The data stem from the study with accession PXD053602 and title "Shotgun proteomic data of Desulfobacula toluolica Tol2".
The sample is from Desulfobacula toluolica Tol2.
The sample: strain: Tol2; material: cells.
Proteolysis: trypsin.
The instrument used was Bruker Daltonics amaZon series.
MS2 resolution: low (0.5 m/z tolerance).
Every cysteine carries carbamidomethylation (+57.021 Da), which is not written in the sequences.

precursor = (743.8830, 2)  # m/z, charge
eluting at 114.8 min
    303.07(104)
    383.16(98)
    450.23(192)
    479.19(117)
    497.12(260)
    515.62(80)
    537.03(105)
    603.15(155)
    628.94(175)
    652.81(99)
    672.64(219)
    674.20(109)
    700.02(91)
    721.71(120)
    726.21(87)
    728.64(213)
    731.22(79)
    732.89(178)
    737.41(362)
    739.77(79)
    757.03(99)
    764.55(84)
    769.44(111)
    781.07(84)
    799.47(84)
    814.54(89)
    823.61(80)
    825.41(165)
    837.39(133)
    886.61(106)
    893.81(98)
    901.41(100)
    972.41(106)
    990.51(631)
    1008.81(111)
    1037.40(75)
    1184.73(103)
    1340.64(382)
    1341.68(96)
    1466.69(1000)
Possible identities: {"(-17.03)-QAVTNPENTVFGVK": 0.99}
Mods: cyclisation to pyroglutamate on the N-terminus; Molecular formula: C66H103N17O22; Error: +3.4 ppm; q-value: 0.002; Protein match: Chaperone protein DnaK (dnaK, K0NFN8); Residues: 58-71; Organism: Desulfobacula toluolica
Peak identities:
303.07,y3
383.16,b4
450.23,y4
479.19,b5-H2O
497.12,b5
652.81,y12 2+
764.55,y7
837.39,b8
972.41,y9-H2O
990.51,y9
1037.40,b10
1340.64,b13
1341.68,b13 isotope